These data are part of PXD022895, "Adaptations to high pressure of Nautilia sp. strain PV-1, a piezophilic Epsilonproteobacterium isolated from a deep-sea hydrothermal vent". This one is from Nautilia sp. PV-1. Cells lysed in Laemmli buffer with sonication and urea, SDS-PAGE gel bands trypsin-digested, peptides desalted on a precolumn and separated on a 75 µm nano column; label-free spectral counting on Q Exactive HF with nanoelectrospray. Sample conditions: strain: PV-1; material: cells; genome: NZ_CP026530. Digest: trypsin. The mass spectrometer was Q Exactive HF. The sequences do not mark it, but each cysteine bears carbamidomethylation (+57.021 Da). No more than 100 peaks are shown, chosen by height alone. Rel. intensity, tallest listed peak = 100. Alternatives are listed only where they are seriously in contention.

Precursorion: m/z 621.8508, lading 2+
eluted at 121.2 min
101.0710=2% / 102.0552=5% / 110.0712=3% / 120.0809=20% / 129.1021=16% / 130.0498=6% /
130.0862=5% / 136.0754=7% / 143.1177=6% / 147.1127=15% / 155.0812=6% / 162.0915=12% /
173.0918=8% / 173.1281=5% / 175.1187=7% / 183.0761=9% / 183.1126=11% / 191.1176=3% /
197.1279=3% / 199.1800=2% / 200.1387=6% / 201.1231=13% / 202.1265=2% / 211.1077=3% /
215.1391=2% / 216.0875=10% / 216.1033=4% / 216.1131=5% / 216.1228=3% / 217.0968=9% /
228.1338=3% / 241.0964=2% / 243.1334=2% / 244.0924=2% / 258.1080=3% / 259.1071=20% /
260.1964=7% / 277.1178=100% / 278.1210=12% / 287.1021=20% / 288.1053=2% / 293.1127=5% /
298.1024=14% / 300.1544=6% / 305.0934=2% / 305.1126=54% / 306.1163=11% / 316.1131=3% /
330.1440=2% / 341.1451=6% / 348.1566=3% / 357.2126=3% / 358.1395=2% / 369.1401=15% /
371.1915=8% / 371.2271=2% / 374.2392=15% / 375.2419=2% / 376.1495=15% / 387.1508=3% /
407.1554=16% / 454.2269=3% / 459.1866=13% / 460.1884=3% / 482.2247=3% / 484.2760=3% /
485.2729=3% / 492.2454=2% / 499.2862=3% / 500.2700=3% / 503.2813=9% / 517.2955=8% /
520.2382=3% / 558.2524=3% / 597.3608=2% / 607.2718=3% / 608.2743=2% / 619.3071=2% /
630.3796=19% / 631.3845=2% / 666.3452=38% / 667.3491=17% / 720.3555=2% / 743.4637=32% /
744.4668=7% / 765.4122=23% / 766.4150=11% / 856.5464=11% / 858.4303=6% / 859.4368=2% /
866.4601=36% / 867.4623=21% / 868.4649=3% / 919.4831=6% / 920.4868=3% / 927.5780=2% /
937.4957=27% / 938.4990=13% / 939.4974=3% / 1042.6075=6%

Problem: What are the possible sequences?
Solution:
* EADAILIQELK (almost certain)

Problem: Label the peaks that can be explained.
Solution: y6+ at 743.46 | y5+ at 630.38 | y1-H2O+ at 129.10 | y1+ at 147.11 | b4-H2O+ at 369.14 | b3-H2O+ at 298.10 | y7+ at 856.55 | b2-H2O+ at 183.08 | a2+ at 173.09 | y4+ at 517.30 | IQE internal at 371.19 | y6+ 13C at 744.47 | y2+ at 260.20 | y9+ at 1042.61 | DAI internal at 300.15 | a1+ at 102.06 | y1-NH3+ at 130.09 | y4-NH3+ at 500.27 | b5-H2O+ at 482.22 | ADA internal at 258.11 | b3+ at 316.11 | b4+ at 387.15 | y4-H2O+ at 499.29 | LIQE internal at 484.28 | y3-H2O+ at 371.23 | Q immonium at 101.07 | y8+ at 927.58 | y5+ 13C at 631.38

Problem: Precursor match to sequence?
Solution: Error +0.3 ppm vs. calculated m/z 621.8506.